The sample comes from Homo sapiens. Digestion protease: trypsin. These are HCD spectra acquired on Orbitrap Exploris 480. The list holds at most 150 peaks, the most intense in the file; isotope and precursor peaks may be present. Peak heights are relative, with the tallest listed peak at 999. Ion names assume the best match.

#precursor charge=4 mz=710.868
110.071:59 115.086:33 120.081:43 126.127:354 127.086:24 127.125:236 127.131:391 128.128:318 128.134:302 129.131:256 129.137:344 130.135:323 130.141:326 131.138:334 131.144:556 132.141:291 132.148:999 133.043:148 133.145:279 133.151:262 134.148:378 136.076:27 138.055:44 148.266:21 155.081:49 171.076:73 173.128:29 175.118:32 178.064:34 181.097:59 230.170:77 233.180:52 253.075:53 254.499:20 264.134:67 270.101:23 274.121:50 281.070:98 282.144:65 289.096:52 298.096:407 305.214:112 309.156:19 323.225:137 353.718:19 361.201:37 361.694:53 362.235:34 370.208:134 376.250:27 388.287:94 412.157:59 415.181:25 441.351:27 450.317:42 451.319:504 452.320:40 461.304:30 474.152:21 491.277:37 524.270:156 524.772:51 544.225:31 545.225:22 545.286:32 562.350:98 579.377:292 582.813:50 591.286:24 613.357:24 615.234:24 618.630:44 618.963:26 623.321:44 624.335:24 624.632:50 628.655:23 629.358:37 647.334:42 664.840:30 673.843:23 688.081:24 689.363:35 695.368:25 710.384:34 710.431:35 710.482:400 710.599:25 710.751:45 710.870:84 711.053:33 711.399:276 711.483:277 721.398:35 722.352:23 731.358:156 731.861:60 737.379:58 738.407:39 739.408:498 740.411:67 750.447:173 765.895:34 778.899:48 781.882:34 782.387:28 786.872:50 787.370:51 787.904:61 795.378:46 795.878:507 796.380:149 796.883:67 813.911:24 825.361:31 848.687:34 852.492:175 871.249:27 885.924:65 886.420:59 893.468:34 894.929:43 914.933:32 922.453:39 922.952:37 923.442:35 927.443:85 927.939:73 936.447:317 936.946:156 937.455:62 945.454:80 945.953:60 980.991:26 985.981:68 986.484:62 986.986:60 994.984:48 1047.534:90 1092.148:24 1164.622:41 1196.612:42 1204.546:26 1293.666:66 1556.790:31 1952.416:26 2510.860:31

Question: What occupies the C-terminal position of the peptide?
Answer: K, that is, lysine.

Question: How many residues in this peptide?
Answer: Residue count: 19.

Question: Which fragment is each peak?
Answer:
y1 +K[+304.2071]	451.32
y2 +Q	579.38
y3 +C[+57.0215]	739.41
y3++	370.21
y4 +I	852.49
b2 +C[+57.0215]H	298.10
b5 +PGY	615.23
b6 +K[+304.2071]	1047.53
b6++	524.27
b8++ +PT	623.32
b9++ +T	673.84
b10++ +D	731.36
b11++ +E	795.88
b13++ +PT	894.93
b14++ +T	945.45
b15++ +V	994.98
y2-NH3	562.35
y3-H2O	721.40
y3-NH3++	361.69
b9-H2O++	664.84
b10-H2O++	722.35
b11-H2O++	786.87
b13-H2O++	885.92
b14-H2O++	936.45
b15-H2O++	985.98
a2	270.10
p++++	710.87
internal-PG-CO	127.09
internal-PG	155.08
internal-IC[+57.0215]	274.12
internal-C[+57.0215]Q	289.10
internal-PTTD	415.18
internal-PTTDE	544.23
internal-PGYK[+304.2071]	750.45
immonium H	110.07
immonium C(cam)	133.04
immonium Y	136.08
tag ion	305.21
reporter	126.13
reporter	127.13
reporter	127.13
reporter	128.13
reporter	128.13
reporter	129.13
reporter	129.14
reporter	130.14
reporter	130.14
reporter	131.14
reporter	131.14
reporter	132.14
reporter	132.15
reporter	133.15
reporter	133.15
reporter	134.15
y1 isotope	452.32
b6++ isotope	524.77
internal-PTTDE isotope	545.23
b10++ isotope	731.86
y3 isotope	740.41
b11-H2O++ isotope	787.37
b11++ isotope	796.38
b11++ 2nd isotope	796.88
b13-H2O++ isotope	886.42
b14-H2O++ isotope	936.95
b14-H2O++ 2nd isotope	937.46
b14++ isotope	945.95
b15-H2O++ isotope	986.48
b15-H2O++ 2nd isotope	986.99

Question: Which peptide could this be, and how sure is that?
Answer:
1. C[+57.0215]HPGYK[+304.2071]PTTDEPTTVIC[+57.0215]QK[+304.2071] (confident)

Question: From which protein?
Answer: C4b-binding protein alpha chain (C4BPA, P04003), residues 332 to 350.